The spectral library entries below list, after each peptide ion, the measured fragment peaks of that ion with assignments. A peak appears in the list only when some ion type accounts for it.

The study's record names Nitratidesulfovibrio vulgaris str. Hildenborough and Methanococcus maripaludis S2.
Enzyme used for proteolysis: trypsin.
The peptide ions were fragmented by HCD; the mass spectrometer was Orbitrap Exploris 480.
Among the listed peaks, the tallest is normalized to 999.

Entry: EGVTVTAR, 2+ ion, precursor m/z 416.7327
102.056	66	a1
158.093	69	y1-NH3
169.061	141	b2-H2O
173.129	164	internal-VT-CO
175.120	910	y1
183.112	35	internal-VT-H2O
187.072	170	b2
201.124	117	internal-VT
229.130	28	y2-NH3
246.157	62	y2
258.148	26	a3
265.160	33	y5-H2O++
268.133	77	b3-H2O
274.163	27	y5++
330.181	32	y3-NH3
347.205	800	y3
369.178	212	b4-H2O
446.274	504	y4
529.310	33	y5-H2O
547.322	999	y5
646.389	87	y6
703.410	101	y7
Probability: 99%

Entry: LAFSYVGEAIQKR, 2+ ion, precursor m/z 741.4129
102.056	66	Imm-E
120.081	588	Imm-F
136.076	220	Imm-Y
157.134	195	a2
175.120	337	y1
185.129	363	b2
332.199	110	b3
380.161	116	internal-FSY-H2O
398.172	76	internal-FSY
401.223	103	b4-H2O
419.229	87	b4
431.273	108	y3
532.300	61	y9++
544.360	68	y4
554.304	71	a5
564.283	55	b5-H2O
582.297	57	b5
615.398	202	y5
649.351	64	y11++
732.899	66	precursor-NH3++
744.444	129	y6
784.443	52	y7-NH3
801.462	999	y7
900.531	518	y8
1063.597	165	y9
1150.624	179	y10
Probability: 99%

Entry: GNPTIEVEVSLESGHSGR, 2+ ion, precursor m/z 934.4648
110.072	77	Imm-H
172.073	84	b2
175.119	105	y1
181.098	117	internal-PT-H2O
199.108	144	internal-PT
294.182	105	internal-PTI-H2O
312.192	80	internal-PTI
319.173	91	y3
352.163	390	b4-H2O
353.144	101	b4-NH3
370.174	157	b4
441.236	241	internal-PTIE
465.246	273	b5-H2O
466.237	116	b5-NH3
483.260	104	b5
513.250	125	y5
540.305	130	internal-PTIEV
595.273	141	b6-NH3
600.285	293	y6
612.305	204	b6
669.351	129	internal-PTIEVE
693.348	90	y13++
711.376	148	b7
729.328	276	y7
749.883	65	y14++
839.928	140	y16-H2O++
840.420	173	b8
842.416	268	y8
848.933	639	y16++
925.462	232	precursor-H2O++
929.448	856	y9
1028.516	578	y10
1139.549	69	y11-H2O
1157.558	940	y11
1256.630	594	y12
1367.672	96	y13-H2O
1385.676	999	y13
1498.760	290	y14
1599.814	97	y15
Probability: 99%

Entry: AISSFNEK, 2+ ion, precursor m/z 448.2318
120.081	39	Imm-F
129.103	60	y1-H2O
130.087	14	y1-NH3
147.077	10	internal-SS-CO
147.113	35	y1
157.134	885	a2
173.129	62	internal-IS-CO
175.071	14	internal-SS
185.129	162	b2
201.124	16	internal-IS
244.093	21	internal-NE
258.145	37	y2-H2O
262.119	32	internal-FN
272.161	11	b3
276.156	54	y2
304.130	34	internal-SSF-H2O
322.140	15	internal-SSF
373.173	53	y3-NH3
390.199	96	y3
391.161	21	internal-FNE
436.181	33	internal-SSFN
439.228	12	precursor-H2O++
537.269	102	y4
607.274	12	y5-NH3
624.299	121	y5
693.322	51	y6-H2O
711.333	999	y6
Probability: 99%

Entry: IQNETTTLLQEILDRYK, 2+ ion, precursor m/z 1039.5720
129.103	490	y1-H2O
147.114	259	y1
242.151	999	b2
356.190	258	b3
466.280	538	y3
694.392	392	y5
807.479	288	y6
918.995	479	y15++
919.496	598	y7-NH3
936.520	374	y7
974.517	263	y16-NH3++
1031.060	511	precursor-NH3++
1064.581	640	y8
1177.666	810	y9
1290.751	387	y10
1391.795	406	y11
1492.841	361	y12
1593.903	326	y13
Probability: 99%